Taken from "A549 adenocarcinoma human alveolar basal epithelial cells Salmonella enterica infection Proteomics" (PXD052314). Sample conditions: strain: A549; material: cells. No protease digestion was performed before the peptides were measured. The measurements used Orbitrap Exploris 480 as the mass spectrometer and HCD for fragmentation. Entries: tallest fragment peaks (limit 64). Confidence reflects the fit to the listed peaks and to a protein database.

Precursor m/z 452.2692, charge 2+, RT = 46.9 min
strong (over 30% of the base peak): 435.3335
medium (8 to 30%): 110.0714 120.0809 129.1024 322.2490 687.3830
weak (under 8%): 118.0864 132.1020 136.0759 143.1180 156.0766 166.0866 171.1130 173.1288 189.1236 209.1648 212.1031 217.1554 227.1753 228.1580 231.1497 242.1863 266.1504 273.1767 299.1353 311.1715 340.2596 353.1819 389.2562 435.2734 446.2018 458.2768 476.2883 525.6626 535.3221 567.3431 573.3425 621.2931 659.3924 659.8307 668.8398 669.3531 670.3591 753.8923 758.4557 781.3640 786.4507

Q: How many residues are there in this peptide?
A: 8 residues.

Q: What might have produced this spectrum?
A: KIFSPNVV (prob. 99%)

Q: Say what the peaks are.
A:
118.0864,y1
120.0809,imm. F
217.1554,y2
242.1863,b2
299.1353,internal SPN
311.1715,internal PNV
389.2562,b3
446.2018,internal FSPN
458.2768,b4-H2O
476.2883,b4
573.3425,b5
659.3924,a6
670.3591,b6-NH3
687.3830,b6
758.4557,a7
786.4507,b7

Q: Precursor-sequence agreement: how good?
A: The m/z should be 452.2686 in theory, so the error is +1.4 ppm.

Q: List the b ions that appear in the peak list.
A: b2, b3, b4, b5, b6 and b7.

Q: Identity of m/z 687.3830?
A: The identity of the m/z 687.3830 peak is b6: the first 6 residues (KIFSPN), charge 1+.

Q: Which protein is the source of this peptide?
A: Dynamin-1-like protein (DNM1L, O00429, Homo sapiens), residues 133 to 140.